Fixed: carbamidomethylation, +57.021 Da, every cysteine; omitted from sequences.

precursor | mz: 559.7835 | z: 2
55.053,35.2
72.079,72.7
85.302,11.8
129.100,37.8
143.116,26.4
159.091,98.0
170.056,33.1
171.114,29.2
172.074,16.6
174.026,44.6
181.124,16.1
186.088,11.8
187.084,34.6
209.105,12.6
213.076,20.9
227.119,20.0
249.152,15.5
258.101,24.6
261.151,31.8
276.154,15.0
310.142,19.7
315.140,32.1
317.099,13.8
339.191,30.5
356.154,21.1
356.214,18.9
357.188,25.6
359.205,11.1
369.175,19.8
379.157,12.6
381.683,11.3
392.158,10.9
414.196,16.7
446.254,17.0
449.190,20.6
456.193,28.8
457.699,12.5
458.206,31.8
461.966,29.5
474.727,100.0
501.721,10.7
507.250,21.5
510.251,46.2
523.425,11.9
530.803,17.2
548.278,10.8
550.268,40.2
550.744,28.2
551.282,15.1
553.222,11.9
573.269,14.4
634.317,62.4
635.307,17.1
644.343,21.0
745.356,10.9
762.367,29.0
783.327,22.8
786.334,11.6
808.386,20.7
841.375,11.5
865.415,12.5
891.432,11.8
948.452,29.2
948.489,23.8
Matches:
1. VAWQSNTANK (probable, 95%)
Calculated monoisotopic mass: 1117.5516 Da | Precursor mass error: +0.7 ppm | Residues the ladder does not order: S5-A8, N9-K10
Peak identities: 261.151 (y2), 634.317 (y6), 762.367 (y7), 381.683 (y7++), 948.452 (y8), 474.727 (y8++), 510.251 (y9++), 171.114 (b2), 357.188 (b3), 129.100 (y1-H2O), 745.356 (y7-NH3), 841.375 (b8-NH3), 143.116 (a2), 72.079 (imm(V)), 159.091 (imm(W))

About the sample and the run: The sample was sourced from Morus alba. Cleaved with trypsin. The instrument in this experiment was 6550 iFunnel Q-TOF LC/MS; ions were fragmented by CID.